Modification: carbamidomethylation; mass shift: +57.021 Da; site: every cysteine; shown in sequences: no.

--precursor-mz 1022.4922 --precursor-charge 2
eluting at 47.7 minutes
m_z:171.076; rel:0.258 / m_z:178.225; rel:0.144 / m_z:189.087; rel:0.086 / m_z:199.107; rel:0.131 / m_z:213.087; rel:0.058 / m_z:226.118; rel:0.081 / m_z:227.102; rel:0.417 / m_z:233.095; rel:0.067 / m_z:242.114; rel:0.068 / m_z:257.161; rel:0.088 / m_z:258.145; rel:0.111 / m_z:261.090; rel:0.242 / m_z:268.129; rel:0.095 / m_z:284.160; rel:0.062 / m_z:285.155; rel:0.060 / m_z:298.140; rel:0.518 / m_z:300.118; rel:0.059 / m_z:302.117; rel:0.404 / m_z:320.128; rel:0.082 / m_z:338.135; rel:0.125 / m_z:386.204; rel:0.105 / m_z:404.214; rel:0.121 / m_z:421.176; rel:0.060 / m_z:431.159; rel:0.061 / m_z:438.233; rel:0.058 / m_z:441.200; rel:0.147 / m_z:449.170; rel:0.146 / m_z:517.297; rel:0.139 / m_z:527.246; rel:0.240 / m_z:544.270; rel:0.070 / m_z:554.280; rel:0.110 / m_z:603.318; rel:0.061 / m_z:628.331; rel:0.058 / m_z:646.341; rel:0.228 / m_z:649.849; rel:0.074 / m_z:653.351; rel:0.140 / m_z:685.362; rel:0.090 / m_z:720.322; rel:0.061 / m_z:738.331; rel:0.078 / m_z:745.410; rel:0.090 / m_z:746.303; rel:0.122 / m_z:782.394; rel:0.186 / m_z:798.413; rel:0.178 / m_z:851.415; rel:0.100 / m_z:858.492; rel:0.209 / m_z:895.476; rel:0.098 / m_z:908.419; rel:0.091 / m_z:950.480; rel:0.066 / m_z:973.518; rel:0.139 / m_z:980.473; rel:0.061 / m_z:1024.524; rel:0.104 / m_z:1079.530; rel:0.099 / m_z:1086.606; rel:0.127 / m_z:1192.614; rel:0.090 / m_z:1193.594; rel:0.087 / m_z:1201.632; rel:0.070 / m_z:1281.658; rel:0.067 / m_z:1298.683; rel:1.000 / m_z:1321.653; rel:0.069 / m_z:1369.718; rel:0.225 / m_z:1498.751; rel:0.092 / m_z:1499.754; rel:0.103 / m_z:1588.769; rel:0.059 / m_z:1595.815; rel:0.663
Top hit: STMEPEAPDLDLVEIEQK
Match probability: 99%
Modifications: none
Molecular formula: C87H142N20O34S
Theoretical neutral mass: 2042.9718 Da
Precursor mass error: -1.0 ppm
Protein: Sorting nexin-9 (SNX9, Q9Y5X1)
Observed mass: 2042.970 Da
Specificity: one end was not made by the enzyme
Peak identities: 171.076 b2-H2O+, 189.087 b2+, 199.107 int(EP-CO), 213.087 int(PD), 227.102 int(EP), 233.095 int(TM), 257.161 y2-H2O+, 258.145 y2-NH3+, 261.090 int(ME), 298.140 int(PEA), 302.117 b3-H2O+, 320.128 b3+, 386.204 y3-H2O+, 404.214 y3+, 421.176 a4+, 431.159 b4-H2O+, 441.200 int(PDLD), 449.170 b4+, 517.297 y4+, 554.280 int(PDLDL), 628.331 y5-H2O+, 646.341 y5+, 649.849 y11++, 653.351 int(PDLDLV), 685.362 y12++, 745.410 y6+, 746.303 b7+, 798.413 y14++, 858.492 y7+, 973.518 y8+, 1086.606 y9+, 1201.632 y10+, 1281.658 y11-NH3+, 1298.683 y11+, 1369.718 y12+, 1498.751 y13+, 1499.754 y13+ isotope, 1595.815 y14+

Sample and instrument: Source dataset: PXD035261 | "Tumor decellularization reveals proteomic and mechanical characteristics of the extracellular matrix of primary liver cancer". Source species: Homo sapiens. The protease used was trypsin. Note that the data were acquired on Orbitrap Fusion Lumos with HCD fragmentation.